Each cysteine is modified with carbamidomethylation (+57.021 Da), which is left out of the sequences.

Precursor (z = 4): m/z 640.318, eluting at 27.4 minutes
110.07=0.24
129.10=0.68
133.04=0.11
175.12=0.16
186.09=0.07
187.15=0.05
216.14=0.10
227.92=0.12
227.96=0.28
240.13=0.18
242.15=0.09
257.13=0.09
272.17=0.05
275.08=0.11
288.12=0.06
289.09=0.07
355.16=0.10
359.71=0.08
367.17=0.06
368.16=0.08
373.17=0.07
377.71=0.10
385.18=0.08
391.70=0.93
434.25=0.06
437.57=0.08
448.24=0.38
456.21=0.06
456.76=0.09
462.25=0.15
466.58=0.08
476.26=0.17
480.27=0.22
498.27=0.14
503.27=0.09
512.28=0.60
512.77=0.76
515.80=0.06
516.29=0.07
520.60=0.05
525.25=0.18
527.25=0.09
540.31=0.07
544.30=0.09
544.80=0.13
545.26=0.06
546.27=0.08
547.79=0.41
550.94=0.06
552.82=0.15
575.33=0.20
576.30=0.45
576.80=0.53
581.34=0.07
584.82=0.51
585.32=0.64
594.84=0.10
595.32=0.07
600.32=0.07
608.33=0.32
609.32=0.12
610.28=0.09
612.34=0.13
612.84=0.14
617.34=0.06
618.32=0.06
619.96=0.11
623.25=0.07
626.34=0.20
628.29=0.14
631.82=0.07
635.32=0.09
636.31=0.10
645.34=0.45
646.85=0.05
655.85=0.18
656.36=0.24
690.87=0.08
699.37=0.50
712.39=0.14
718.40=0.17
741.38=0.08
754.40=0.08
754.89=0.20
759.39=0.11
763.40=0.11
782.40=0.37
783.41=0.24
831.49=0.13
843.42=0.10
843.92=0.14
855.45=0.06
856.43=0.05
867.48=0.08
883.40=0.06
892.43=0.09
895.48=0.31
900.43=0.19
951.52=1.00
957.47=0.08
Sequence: EKDTATLNCQSSGSKPAAHLTWR
How sure: 0.99
Chemical formula: C107H172N34O37S
Calculated monoisotopic mass: 2557.2343 Da
Explained intensity: 32%
Backbone bonds with an ion: 15 of 22
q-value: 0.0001
Organism: Heterocephalus glaber
Peak assignments:
m/z 951.52: y8
m/z 699.37: y13^2
m/z 656.36: y12^2 13C
m/z 110.07: imm H
m/z 783.41: y6
m/z 575.33: y4
m/z 754.89: y14-NH3^2
m/z 900.43: y16^2
m/z 655.85: y12^2
m/z 240.13: b2-H2O
m/z 476.26: y8^2
m/z 175.12: y1
m/z 462.25: y3
m/z 612.84: y11^2 13C
m/z 628.29: b6-H2O
m/z 843.92: y15^2 13C
m/z 712.39: y5
m/z 612.34: y11^2
m/z 759.39: b7
m/z 763.40: y14^2
m/z 133.04: imm C(cam)
m/z 355.16: b3-H2O
m/z 843.42: y15^2
m/z 527.25: b5-H2O
m/z 437.57: y12^3
m/z 690.87: y13-NH3^2
m/z 741.38: b7-H2O
m/z 754.40: y14-H2O^2
m/z 466.58: y13^3
m/z 540.31: y9^2
m/z 373.17: b3
m/z 545.26: b5
m/z 288.12: int DTA
m/z 456.21: b4-H2O
m/z 646.85: y12-H2O^2

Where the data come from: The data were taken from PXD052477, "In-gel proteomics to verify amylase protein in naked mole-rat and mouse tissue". Species listed for the study: Mus musculus and Heterocephalus glaber. Conditions of this sample: extract: in-gel tryptic digest. Protease used: trypsin. The instrument in this experiment was Orbitrap Exploris 480; ions were fragmented by HCD.